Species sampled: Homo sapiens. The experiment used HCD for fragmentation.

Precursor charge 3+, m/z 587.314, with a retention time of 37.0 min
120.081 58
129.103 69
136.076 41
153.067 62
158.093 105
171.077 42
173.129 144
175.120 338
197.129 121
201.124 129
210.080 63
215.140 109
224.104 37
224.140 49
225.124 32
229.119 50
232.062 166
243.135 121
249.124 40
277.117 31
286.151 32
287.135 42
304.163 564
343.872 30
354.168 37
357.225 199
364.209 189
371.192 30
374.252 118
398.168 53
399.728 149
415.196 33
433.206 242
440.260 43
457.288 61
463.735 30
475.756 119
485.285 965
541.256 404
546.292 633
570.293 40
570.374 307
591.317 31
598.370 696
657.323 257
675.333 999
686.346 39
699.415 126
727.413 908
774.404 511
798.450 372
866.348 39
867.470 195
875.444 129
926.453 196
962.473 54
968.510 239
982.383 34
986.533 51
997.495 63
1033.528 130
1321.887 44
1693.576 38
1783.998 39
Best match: RTVQIEASTVEIEER (0.99)
Mods: none | Chemical formula: C73H126N22O28 | Calculated mass: 1758.9112 Da | Share of listed intensity explained: 80% | Observed mass: 1758.920 Da | Residues the ladder does not order: R1-V3
Fragment matches:
120.081 58 unassigned
129.103 69 unassigned
136.076 41 unassigned
153.067 62 unassigned
158.093 105 y1-NH3
171.077 42 unassigned
173.129 144 int(TV-CO)
175.120 338 y1
197.129 121 unassigned
201.124 129 int(TV)
210.080 63 unassigned
215.140 109 int(IE-CO)
224.104 37 unassigned
224.140 49 unassigned
225.124 32 int(IE-H2O)
229.119 50 int(VE)
232.062 166 unassigned
243.135 121 int(IE)
249.124 40 unassigned
277.117 31 unassigned
286.151 32 y2-H2O
287.135 42 y2-NH3
304.163 564 y2
343.872 30 unassigned
354.168 37 unassigned
357.225 199 b3
364.209 189 b6 2+
371.192 30 int(QIE)
374.252 118 unassigned
398.168 53 unassigned
399.728 149 b7 2+
415.196 33 y3-H2O
433.206 242 y3
440.260 43 unassigned
457.288 61 a4
463.735 30 unassigned
475.756 119 unassigned
485.285 965 b4
541.256 404 unassigned
546.292 633 y4
570.293 40 unassigned
570.374 307 a5
591.317 31 unassigned
598.370 696 b5
657.323 257 y5-H2O
675.333 999 y5
686.346 39 unassigned
699.415 126 a6
727.413 908 b6
774.404 511 y6
798.450 372 b7
866.348 39 unassigned
867.470 195 b8-H2O
875.444 129 y7
926.453 196 unassigned
962.473 54 unassigned
968.510 239 b9-H2O
982.383 34 unassigned
986.533 51 b9
997.495 63 unassigned
1033.528 130 y9
1321.887 44 unassigned
1693.576 38 unassigned
1783.998 39 unassigned